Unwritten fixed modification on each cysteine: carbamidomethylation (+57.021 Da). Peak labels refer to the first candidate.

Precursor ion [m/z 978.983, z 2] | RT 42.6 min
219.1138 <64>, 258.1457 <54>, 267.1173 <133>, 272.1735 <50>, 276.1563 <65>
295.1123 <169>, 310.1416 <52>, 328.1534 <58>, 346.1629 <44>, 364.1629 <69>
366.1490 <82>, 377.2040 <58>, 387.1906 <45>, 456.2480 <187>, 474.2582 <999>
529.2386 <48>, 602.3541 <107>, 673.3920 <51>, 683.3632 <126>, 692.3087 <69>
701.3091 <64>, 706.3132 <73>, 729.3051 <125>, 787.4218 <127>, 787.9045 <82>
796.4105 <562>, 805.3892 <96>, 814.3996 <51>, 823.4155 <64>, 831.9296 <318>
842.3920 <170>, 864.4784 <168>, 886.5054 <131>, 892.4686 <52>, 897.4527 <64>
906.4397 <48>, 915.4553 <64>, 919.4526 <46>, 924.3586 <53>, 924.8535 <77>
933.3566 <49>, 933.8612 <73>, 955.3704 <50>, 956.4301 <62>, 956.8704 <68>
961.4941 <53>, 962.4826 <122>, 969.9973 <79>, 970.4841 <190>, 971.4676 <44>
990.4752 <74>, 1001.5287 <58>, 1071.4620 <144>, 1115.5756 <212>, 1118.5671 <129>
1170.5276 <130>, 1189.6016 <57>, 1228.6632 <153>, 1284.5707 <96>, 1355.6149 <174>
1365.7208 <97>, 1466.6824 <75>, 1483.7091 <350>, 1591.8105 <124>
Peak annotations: 276.16 -> y2 +EK, 377.20 -> y3 +T, 474.26 -> y4 +P, 602.35 -> y5 +K, 673.39 -> y6 +A, 886.51 -> y8 +VN, 1001.53 -> y9 +D, 1115.58 -> y10 +N, 1228.66 -> y11 +L, 1365.72 -> y12 +H, 683.36 -> y12++, 1591.81 -> y14 +PE, 796.41 -> y14++, 831.93 -> y15++ +A, 897.45 -> y16++ +M, 295.11 -> b2 +YM, 366.15 -> b3 +A, 729.31 -> b6 +PEH, 842.39 -> b7 +L, 956.43 -> b8 +N, 1071.46 -> b9 +D, 1170.53 -> b10 +V, 1284.57 -> b11 +N, 1355.61 -> b12 +A, 1483.71 -> b13 +K, 258.15 -> y2-H2O, 456.25 -> y4-H2O, 787.90 -> y14-NH3++, 823.42 -> y15-NH3++, 1466.68 -> b13-NH3, 267.12 -> a2, 701.31 -> a6, 814.40 -> a7, 310.14 -> internal-PTE-H2O, 328.15 -> internal-PTE, 364.16 -> internal-PEH
Peptide call: YMAPEHLNDVNAKPTEK (99%)
Mods: none
Elemental formula: C85H133N23O28S
Matched intensity: 72%
Bonds covered: 14 of 16
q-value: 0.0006
Source protein: Receptor-interacting serine/threonine-protein kinase 1 (RIPK1, Q13546)
Residues: 192-208
Protein's organism: Homo sapiens
Cleavage: one end was not made by the enzyme
Order not shown by the fragments: P4-E5, E16-K17

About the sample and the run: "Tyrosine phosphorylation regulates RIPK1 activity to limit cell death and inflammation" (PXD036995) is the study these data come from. Source species: Homo sapiens. Recorded for this sample: strain: HEK293T; material: cells; genotype: overexpression of Flag-tagged human RIPK1; treatment: anti-Flag pull-down of Flag-RIPK1; extract: anti-Flag immunoprecipitate, in-gel tryptic digest. Protein digestion was performed with trypsin. Fragmentation: HCD; instrument: Orbitrap Fusion.